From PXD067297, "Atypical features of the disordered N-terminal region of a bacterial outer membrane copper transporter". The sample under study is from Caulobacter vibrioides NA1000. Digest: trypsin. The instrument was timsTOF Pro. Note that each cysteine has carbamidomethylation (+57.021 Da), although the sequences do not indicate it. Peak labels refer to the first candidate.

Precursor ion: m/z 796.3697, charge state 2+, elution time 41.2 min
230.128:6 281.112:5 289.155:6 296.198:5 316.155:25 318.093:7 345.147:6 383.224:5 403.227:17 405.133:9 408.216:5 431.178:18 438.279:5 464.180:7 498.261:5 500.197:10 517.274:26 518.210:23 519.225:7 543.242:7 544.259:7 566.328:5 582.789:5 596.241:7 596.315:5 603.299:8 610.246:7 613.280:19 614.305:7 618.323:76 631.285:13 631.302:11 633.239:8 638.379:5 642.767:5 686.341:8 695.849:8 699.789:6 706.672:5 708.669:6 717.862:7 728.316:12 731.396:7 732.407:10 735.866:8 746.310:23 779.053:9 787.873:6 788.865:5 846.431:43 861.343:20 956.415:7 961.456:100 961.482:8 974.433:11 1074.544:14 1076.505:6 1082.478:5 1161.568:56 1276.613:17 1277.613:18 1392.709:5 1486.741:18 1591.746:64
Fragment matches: 316.155 b(3) | 403.227 y(3) | 431.178 b(4) | 500.197 b(5)-18 | 517.274 y(4) | 518.210 b(5) | 603.299 a(6) | 613.280 b(6)-18 | 618.323 y(5) | 631.285 b(6) | 686.341 y(12)-18^2 | 728.316 b(7)-18 | 731.396 y(6) | 746.310 b(7) | 787.873 precursor-17^2 | 846.431 y(7) | 861.343 b(8) | 956.415 b(9)-18 | 961.456 y(8) | 974.433 b(9) | 1074.544 y(9) | 1161.568 y(10) | 1276.613 y(11) | 1277.613 y(11) M+1 | 1591.746 precursor
Candidate peptides: {"SDIDSLDN[Deamidated]ITNDLR": 0.99}
Chemical formula: C64H106N18O29
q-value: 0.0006
Protein match: TonB-dependent receptor (CCNA_03248, A0A0H3CB68)
Taxon: Caulobacter vibrioides